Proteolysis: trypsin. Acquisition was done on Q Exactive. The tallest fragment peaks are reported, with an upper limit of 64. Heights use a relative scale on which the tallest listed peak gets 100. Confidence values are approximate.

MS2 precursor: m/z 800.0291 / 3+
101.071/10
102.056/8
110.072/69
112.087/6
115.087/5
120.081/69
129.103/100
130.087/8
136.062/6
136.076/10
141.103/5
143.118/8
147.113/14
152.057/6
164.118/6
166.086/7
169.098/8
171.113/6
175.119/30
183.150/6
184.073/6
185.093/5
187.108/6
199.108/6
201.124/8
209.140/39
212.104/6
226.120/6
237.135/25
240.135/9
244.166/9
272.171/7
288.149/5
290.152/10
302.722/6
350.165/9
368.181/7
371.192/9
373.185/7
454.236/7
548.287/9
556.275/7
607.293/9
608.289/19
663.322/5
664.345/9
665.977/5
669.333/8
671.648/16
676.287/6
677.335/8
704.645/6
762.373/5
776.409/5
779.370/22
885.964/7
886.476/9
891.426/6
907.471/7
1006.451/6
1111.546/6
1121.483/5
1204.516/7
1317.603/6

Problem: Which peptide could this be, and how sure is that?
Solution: HVMTSIGEKLT(+79.97)DDEVDEMIR (probable)

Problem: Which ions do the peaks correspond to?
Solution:
| m/z | ion |
|---|---|
| 102.056 | imm E |
| 110.072 | imm H |
| 112.087 | imm R-NH3 |
| 175.119 | y(1) |
| 209.140 | a(2) |
| 237.135 | b(2) |
| 350.165 | b(3)-H2O |
| 368.181 | b(3) |
| 373.185 | y(6)-NH3++ |
| 548.287 | y(4) |
| 663.322 | y(5) |
| 669.333 | b(6) |
| 762.373 | y(6) |
| 891.426 | y(7) |
| 1006.451 | y(8) |
| 1121.483 | y(9) |
| 1204.516 | y(10)-H3PO4 |
| 1317.603 | y(11)-H3PO4 |

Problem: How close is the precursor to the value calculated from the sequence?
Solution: Calculated m/z 800.0271 implies an error of +2.6 ppm.

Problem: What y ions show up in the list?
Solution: y1, y4, y5, y6, y7, y8 and y9.

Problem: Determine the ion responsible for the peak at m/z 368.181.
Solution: The ion at m/z 368.181 is b(3), corresponding to the first 3 residues (HVM), charge 1+.

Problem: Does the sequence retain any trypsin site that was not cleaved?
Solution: 1, located after K9.